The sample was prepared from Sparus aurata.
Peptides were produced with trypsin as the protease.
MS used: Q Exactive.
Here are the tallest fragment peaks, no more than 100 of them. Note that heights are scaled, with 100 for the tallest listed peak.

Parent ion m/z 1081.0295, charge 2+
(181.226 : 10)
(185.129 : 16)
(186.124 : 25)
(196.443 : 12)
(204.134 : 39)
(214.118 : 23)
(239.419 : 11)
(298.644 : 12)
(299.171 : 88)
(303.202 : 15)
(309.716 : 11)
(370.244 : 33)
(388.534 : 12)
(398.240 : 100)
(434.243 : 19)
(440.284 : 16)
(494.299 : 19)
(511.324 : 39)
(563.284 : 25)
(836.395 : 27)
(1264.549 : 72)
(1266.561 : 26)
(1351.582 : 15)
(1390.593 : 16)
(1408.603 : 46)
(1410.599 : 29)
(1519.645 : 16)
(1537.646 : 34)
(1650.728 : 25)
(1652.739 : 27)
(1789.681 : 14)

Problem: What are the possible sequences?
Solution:
1) AINVLLEGSPDTDSWEMVGK (0.99)

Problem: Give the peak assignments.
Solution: 185.129 b2 | 186.124 y2-H2O | 204.134 y2 | 214.118 internal NV | 299.171 b3 | 303.202 y3 | 370.244 a4 | 398.240 b4 | 434.243 y4 | 440.284 internal INVL | 494.299 b5-NH3 | 511.324 b5 | 563.284 y5 | 836.395 y7 | 1264.549 y11 | 1351.582 y12 | 1390.593 y13-H2O | 1408.603 y13 | 1519.645 y14-H2O | 1537.646 y14 | 1650.728 y15

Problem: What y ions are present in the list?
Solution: y2, y3, y4, y5, y7, y11, y12, y13, y14 and y15.

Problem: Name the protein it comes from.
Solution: Ubiquitin associated protein 2-like (UBAP2L, A0A671VQJ6), residues 84 to 103.